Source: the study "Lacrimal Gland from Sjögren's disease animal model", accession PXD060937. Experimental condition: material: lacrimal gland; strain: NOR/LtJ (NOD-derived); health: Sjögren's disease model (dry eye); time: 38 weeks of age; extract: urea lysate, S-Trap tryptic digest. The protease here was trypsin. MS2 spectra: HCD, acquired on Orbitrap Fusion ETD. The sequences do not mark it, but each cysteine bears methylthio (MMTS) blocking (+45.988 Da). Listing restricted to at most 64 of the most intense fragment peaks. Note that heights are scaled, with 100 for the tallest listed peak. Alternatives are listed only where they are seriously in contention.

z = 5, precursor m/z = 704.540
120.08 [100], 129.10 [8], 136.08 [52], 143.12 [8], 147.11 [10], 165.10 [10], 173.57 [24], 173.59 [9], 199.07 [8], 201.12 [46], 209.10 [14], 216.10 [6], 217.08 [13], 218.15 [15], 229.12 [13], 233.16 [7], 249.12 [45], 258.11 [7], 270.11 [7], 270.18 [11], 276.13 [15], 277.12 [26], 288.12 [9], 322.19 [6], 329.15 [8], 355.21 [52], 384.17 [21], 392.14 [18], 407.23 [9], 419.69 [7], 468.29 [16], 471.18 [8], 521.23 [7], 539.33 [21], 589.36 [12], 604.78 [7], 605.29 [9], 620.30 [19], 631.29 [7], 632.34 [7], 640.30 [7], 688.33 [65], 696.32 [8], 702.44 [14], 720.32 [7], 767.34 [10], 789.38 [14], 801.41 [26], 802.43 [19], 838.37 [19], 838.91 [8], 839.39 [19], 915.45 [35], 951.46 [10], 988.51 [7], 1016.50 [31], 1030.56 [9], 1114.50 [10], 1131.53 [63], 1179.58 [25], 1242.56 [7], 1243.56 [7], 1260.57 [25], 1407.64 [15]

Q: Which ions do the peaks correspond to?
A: 147.11 = y1 | 218.15 = y2 | 355.21 = y3 | 468.29 = y4 | 539.33 = y5 | 688.33 = y6 | 801.41 = y7 | 915.45 = y8 | 1016.50 = y9 | 1131.53 = y10 | 1260.57 = y11 | 1407.64 = y12 | 789.38 = y14^2 | 838.91 = y15^2 | 276.13 = b2 | 521.23 = b5 | 620.30 = b6 | 767.34 = b7 | 838.37 = b8 | 951.46 = b9 | 129.10 = y1-H2O | 201.12 = y2-NH3 | 1114.50 = y10-NH3 | 1242.56 = y11-H2O | 199.07 = SE-H2O internal | 209.10 = HA internal | 216.10 = QS internal | 217.08 = SE internal | 249.12 = FE-CO internal | 258.11 = QE internal | 270.11 = EAS-H2O internal | 270.18 = LVG internal | 277.12 = FE internal | 288.12 = EAS internal | 322.19 = AIH internal | 329.15 = QEA internal | 392.14 = FED internal | 471.18 = CAIH internal | 120.08 = Imm-F | 136.08 = Imm-Y

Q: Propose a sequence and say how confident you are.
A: FQSSAVM[Oxidation]ALQEASEAYLVGLFEDTNLCAIHAK
Estimated confidence: 0.99

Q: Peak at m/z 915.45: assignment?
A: The ion at m/z 915.45 is y8, corresponding to the last 8 residues (NLCAIHAK), charge 1+.

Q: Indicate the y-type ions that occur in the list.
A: y1, y2, y3, y4, y5, y6, y7, y8, y9, y10, y11, y12, y14 and y15.

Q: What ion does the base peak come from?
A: Assignment for m/z 120.08: Imm-F, i.e. the immonium ion of phenylalanine.

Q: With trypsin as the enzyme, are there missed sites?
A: There are none.